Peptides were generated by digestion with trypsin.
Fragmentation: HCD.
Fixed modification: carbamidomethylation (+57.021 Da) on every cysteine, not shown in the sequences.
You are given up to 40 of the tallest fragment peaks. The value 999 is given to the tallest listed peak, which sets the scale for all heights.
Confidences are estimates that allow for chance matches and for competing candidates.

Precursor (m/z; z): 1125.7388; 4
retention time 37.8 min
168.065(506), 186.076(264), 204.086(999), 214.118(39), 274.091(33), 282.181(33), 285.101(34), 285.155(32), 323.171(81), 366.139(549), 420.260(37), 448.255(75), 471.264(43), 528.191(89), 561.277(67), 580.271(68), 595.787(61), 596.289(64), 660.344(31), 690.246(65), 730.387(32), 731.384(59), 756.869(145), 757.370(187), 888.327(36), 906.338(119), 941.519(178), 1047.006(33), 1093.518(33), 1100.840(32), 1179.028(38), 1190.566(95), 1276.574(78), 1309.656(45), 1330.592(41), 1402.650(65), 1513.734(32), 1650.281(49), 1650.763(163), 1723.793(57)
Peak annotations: none made
First choice: no peptide assigned